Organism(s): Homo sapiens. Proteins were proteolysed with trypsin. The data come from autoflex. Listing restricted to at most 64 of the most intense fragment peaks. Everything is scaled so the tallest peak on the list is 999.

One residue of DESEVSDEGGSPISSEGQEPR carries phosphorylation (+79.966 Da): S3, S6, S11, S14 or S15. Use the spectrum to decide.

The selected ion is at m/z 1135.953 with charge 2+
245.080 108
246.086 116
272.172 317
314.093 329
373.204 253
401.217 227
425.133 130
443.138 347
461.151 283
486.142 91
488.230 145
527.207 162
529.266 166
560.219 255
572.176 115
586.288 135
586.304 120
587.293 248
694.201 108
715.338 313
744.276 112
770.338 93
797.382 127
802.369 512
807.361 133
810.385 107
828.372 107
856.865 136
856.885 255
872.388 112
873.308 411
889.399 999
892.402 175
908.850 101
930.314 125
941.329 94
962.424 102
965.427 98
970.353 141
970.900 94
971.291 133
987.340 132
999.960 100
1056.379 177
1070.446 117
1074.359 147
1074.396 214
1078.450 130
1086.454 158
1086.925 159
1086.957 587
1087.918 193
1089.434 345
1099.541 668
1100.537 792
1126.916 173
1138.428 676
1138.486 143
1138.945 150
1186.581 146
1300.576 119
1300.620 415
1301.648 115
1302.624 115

Compatible with b4 at 461.151 and b5 at 560.219: S6. Not compatible: S3. Ion evidence (b8 at 971.291, y11 at 1186.581 and y13 at 1300.620) fits S6, not S11. The observation of y8 at 889.399, y10 at 1099.541 and y13 at 1300.620 is consistent with S6 and inconsistent with S14. The site is S6, and the peptide is written DESEVS[Phospho]DEGGSPISSEGQEPR.

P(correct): 0.99
Peak identities:
245.080,b2
272.172,y2
314.093,b3-H2O
401.217,y3
443.138,b4-H2O
461.151,b4
529.266,y4
560.219,b5
586.288,y5
715.338,y6
744.276,b7-H3PO4
802.369,y7
807.361,y16-H3PO4++
856.885,y17-H3PO4++
872.388,y8-NH3
873.308,b8-H3PO4
889.399,y8
930.314,b9-H3PO4
971.291,b8
987.340,b10-H3PO4
1074.396,b11-H3PO4
1078.450,y20++
1086.957,parent-H3PO4++
1099.541,y10
1100.537,y10 M+1
1186.581,y11
1300.620,y13